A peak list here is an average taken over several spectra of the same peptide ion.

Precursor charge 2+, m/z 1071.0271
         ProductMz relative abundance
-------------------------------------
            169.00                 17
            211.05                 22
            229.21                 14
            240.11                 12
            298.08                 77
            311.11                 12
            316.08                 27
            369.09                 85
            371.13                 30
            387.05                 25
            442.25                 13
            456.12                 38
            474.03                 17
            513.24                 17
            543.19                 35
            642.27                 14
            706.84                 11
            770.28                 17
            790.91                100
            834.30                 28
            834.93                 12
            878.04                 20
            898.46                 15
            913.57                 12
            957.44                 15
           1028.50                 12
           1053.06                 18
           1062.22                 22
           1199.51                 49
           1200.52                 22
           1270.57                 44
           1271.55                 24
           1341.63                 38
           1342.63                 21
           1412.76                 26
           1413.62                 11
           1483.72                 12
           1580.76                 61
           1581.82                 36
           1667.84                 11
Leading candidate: [Acetyl]-SVSASSPAAAAGDEKQEAAPVR [99%]
Modifications: acetylation on the N-terminus
Formula: C88H145N27O35
Theoretical neutral mass: 2140.0396 Da
What each peak is: 371.13 [y3] | 442.25 [y4] | 513.24 [y5] | 642.27 [y6] | 770.28 [y7] | 898.46 [y8] | 1199.51 [y11] | 1270.57 [y12] | 1341.63 [y13] | 1412.76 [y14] | 706.84 [y14^2+] | 1483.72 [y15] | 1580.76 [y16] | 790.91 [y16^2+] | 1667.84 [y17] | 834.30 [y17^2+] | 878.04 [y18^2+] | 913.57 [y19^2+] | 957.44 [y20^2+] | 316.08 [b3] | 387.05 [b4] | 474.03 [b5] | 211.05 [b2-18] | 298.08 [b3-18] | 369.09 [b4-18] | 456.12 [b5-18] | 543.19 [b6-18] | 1062.22 [p-18^2+] | 1200.52 [y11 isotope] | 1271.55 [y12 isotope] | 1342.63 [y13 isotope] | 1413.62 [y14 isotope] | 1581.82 [y16 isotope]

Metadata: The sample was sourced from Zea mays. Fragmentation: HCD. Fragment m/z values are accurate only to about 0.5.